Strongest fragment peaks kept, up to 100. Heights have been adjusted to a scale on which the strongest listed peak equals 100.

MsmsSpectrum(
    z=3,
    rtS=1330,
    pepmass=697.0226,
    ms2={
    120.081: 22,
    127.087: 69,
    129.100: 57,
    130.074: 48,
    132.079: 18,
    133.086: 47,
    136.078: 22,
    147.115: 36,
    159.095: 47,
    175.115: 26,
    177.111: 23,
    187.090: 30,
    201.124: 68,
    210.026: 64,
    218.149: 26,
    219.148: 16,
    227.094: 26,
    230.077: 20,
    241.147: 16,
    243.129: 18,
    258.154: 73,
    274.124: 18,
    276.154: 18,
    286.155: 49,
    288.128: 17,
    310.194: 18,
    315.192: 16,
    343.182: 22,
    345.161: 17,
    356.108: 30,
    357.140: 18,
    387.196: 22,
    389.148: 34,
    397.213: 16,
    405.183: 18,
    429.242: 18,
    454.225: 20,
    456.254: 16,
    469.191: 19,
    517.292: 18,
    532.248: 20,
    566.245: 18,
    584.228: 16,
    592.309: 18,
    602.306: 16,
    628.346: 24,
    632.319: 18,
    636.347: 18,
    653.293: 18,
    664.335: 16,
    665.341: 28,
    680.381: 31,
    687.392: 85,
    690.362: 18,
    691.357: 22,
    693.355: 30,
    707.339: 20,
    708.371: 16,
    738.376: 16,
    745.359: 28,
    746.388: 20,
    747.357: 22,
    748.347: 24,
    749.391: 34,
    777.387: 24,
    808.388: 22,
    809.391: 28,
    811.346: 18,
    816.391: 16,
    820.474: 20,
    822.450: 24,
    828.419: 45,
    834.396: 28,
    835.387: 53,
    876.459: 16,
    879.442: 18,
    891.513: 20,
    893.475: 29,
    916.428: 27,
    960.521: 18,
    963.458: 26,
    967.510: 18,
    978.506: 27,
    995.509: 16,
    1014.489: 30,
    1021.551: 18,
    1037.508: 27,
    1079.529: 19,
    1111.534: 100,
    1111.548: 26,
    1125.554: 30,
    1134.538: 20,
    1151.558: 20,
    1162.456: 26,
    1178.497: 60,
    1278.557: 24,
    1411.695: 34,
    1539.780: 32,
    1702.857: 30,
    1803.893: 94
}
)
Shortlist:
#1 VWTYKDGKPWYFLEEK: 99%
Elemental formula: C103H141N21O26
Calculated mass: 2088.0357 Da
Error: +4.9 ppm
Matched intensity: 24%
Residues whose order the peaks leave open: D6-K8, F12-E14
Annotation: {"120.081": "immonium F", "136.078": "immonium Y", "147.115": "y1", "159.095": "immonium W", "276.154": "y2", "286.155": "b2", "387.196": "b3", "532.248": "b4-H2O", "665.341": "y5", "691.357": "p-NH3+++", "777.387": "b12-H2O++", "828.419": "y6", "963.458": "b15-NH3++", "978.506": "b8", "995.509": "y15++", "1014.489": "y7", "1111.548": "y8", "1411.695": "y11", "1539.780": "y12", "1702.857": "y13", "1803.893": "y14"}

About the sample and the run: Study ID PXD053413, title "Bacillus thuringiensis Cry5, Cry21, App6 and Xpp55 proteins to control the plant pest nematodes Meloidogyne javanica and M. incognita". The biological source of the sample is Bacillus thuringiensis. The study tested the toxicity of Bacillus thuringiensis crystal proteins (Cry5, Cry21, App6, Xpp55) against the root-knot nematodes Meloidogyne javanica and M. incognita, in vitro and in planta with wild Bt strains. A single proteomic run was acquired, probably to identify the crystal proteins of a Bt strain. Proteins were cut into peptides with trypsin. For these measurements the instrument was TripleTOF 6600.